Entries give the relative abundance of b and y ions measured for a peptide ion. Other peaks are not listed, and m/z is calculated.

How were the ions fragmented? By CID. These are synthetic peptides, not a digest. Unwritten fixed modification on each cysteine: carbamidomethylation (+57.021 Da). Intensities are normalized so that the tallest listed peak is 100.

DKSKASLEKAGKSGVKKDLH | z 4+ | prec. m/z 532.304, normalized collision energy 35
153.757 ... 1 b4 3+, 156.077 ... 5 y1, 166.084 ... 1 b3 2+, 206.447 ... 1 b6 3+, 214.131 ... 1 y5 3+,
230.132 ... 1 b4 2+, 244.129 ... 4 b2, 244.141 ... 4 b7 3+, 247.154 ... 1 y6 3+, 256.645 ... 1 y4 2+,
266.161 ... 1 y7 3+, 269.161 ... 20 y2, 287.156 ... 1 b8 3+, 295.171 ... 1 y8 3+, 309.166 ... 1 b6 2+,
320.692 ... 1 y5 2+, 329.854 ... 1 b9 3+, 331.161 ... 2 b3, 356.877 ... 1 y10 3+, 365.708 ... 1 b7 2+,
370.227 ... 2 y6 2+, 372.540 ... 1 b11 3+, 380.556 ... 3 y11 3+, 384.188 ... 3 y3, 398.737 ... 1 y7 2+,
415.238 ... 2 b12 3+, 423.254 ... 6 y12 3+, 430.230 ... 2 b8 2+, 442.253 ... 4 y8 2+, 444.249 ... 1 b13 3+,
459.256 ... 4 b4, 463.256 ... 3 b14 3+, 466.268 ... 5 y13 3+, 494.277 ... 8 b9 2+, 496.279 ... 17 b15 3+,
503.963 ... 100 y14 3+, 506.301 ... 11 y9 2+, 512.283 ... 22 y4, 532.974 ... 1 y15 3+, 534.812 ... 1 y10 2+,
538.977 ... 2 b16 3+, 556.653 ... 11 y16 3+, 558.306 ... 2 b11 2+, 570.330 ... 27 y11 2+, 581.676 ... 16 b17 3+,
599.351 ... 15 y17 3+, 617.325 ... 3 b6, 620.018 ... 25 b18 3+, 622.354 ... 21 b12 2+, 628.362 ... 35 y18 3+,
634.378 ... 15 y12 2+, 640.378 ... 4 y5, 657.713 ... 41 b19 3+, 665.870 ... 3 b13 2+, 694.381 ... 2 b14 2+,
698.899 ... 4 y13 2+, 730.409 ... 5 b7, 739.446 ... 1 y6, 743.915 ... 3 b15 2+, 755.441 ... 2 y14 2+,
796.468 ... 2 y7, 798.957 ... 8 y15 2+, 807.962 ... 12 b16 2+, 834.476 ... 8 y16 2+, 859.452 ... 5 b8,
883.500 ... 1 y8, 898.523 ... 1 y17 2+, 929.523 ... 1 b18 2+, 987.547 ... 1 b9, 1058.584 ... 1 b10,
1068.616 ... 1 y10, 1243.700 ... 1 b12

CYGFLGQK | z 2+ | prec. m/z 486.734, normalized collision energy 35
147.113 ... 3 y1, 223.142 ... 1 y4 2+, 275.171 ... 2 y2, 296.676 ... 5 y5 2+, 324.101 ... 21 b2,
325.187 ... 2 y6 2+, 332.193 ... 19 y3, 381.123 ... 9 b3, 445.277 ... 18 y4, 528.191 ... 6 b4,
592.345 ... 8 y5, 641.275 ... 5 b5, 649.367 ... 100 y6, 698.297 ... 2 b6, 812.430 ... 3 y7,
826.355 ... 4 b7

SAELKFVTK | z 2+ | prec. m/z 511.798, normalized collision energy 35
147.113 ... 4 y1, 159.076 ... 24 b2, 248.160 ... 25 y2, 265.153 ... 1 b5 2+, 288.119 ... 51 b3,
311.700 ... 1 y5 2+, 347.229 ... 12 y3, 368.242 ... 11 y6 2+, 388.221 ... 1 b7 2+, 401.203 ... 21 b4,
432.763 ... 53 y7 2+, 438.745 ... 2 b8 2+, 468.282 ... 47 y8 2+, 494.297 ... 75 y4, 529.298 ... 4 b5,
622.392 ... 76 y5, 676.366 ... 12 b6, 735.476 ... 100 y6, 775.435 ... 37 b7, 864.519 ... 63 y7,
876.483 ... 30 b8, 935.556 ... 1 y8